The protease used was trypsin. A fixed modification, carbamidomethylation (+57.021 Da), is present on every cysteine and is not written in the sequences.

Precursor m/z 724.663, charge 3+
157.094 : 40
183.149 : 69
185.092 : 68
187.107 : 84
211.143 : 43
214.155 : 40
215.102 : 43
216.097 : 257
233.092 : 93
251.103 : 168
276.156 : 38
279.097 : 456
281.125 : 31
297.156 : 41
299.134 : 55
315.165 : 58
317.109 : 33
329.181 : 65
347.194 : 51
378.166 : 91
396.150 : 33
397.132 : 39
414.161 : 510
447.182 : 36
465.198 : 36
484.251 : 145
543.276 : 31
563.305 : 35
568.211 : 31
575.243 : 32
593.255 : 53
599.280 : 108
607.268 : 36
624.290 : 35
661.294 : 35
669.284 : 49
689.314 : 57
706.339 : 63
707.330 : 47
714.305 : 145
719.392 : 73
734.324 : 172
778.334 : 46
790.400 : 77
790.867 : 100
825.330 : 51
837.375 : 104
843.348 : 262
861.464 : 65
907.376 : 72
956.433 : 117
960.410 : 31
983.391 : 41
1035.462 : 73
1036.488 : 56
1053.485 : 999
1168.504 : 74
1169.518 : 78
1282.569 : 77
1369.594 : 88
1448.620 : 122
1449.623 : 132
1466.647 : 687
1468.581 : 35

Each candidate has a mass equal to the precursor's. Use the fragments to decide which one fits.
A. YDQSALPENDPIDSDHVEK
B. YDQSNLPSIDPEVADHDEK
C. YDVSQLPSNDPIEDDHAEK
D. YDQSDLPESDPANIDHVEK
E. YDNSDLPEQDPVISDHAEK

(C)

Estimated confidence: 99%
Peak annotations:
276.156	y2
347.194	y3
484.251	y4
599.280	y5
714.305	y6
843.348	y7
956.433	y8
1053.485	y9
1168.504	y10
1282.569	y11
1369.594	y12
1466.647	y13
279.097	b2
378.166	b3
465.198	b4
593.255	b5
706.339	b6
329.181	y3-H2O
825.330	y7-H2O
1035.462	y9-H2O
1448.620	y13-H2O
1449.623	y13-NH3
447.182	b4-H2O
575.243	b5-H2O
689.314	b6-NH3
251.103	a2
183.149	LP-CO internal
185.092	PS internal
187.107	VS internal
211.143	LP internal
215.102	DV internal
216.097	SQ internal
281.125	PSN-H2O internal
297.156	VSQ-H2O internal
299.134	PSN internal
315.165	VSQ internal
317.109	SND internal
414.161	PSND internal
Likely co-fragmented peptide: DLSHDTPAPESVSKDQETVAAGVTVSEK, 4+, precursor 725.11. Ions: y5 563.305, b6 669.284, y7 719.392, b8 837.375, y9 861.464